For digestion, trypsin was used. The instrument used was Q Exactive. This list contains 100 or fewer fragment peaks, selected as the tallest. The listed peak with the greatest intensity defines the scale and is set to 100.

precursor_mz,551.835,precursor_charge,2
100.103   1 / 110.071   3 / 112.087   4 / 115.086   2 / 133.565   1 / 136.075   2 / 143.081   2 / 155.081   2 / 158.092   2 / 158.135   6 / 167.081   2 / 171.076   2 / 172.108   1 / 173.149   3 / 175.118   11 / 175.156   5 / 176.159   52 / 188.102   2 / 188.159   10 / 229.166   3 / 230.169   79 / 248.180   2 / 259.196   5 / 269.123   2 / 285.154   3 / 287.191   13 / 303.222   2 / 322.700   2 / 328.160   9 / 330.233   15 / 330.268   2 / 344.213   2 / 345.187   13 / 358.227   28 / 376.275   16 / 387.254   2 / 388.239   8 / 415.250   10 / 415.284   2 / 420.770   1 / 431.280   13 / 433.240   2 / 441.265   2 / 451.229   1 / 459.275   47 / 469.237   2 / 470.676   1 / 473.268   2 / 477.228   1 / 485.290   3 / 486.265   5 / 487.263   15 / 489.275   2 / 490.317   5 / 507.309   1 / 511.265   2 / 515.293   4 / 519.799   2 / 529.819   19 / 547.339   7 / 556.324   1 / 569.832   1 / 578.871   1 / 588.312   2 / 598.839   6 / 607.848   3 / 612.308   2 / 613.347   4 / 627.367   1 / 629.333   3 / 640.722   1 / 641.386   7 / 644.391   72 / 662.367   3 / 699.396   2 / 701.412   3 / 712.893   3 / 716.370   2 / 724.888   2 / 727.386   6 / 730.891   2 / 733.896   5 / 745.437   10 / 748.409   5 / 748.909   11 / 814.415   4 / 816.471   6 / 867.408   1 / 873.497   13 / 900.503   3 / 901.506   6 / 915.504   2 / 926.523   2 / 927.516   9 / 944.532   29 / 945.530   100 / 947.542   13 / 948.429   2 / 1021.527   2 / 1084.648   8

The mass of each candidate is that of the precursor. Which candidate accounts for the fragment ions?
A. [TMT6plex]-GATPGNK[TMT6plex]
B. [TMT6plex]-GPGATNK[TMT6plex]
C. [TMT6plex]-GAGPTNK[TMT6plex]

Chosen: A ([TMT6plex]-GATPGNK[TMT6plex]).

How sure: 0.99
Ion assignments: 376.275 (y1 +K[TMT6plex]); 490.317 (y2 +N); 547.339 (y3 +G); 644.391 (y4 +P); 322.700 (y4 2+); 745.437 (y5 +T); 816.471 (y6 +A); 287.191 (b1 +[TMT6plex]-G); 358.227 (b2 +A); 459.275 (b3 +T); 556.324 (b4 +P); 613.347 (b5 +G); 727.386 (b6 +N); 627.367 (y4-NH3); 441.265 (b3-H2O); 259.196 (a1); 330.233 (a2); 431.280 (a3); 699.396 (a6); 269.123 (int PGN); 230.169 (intact tag)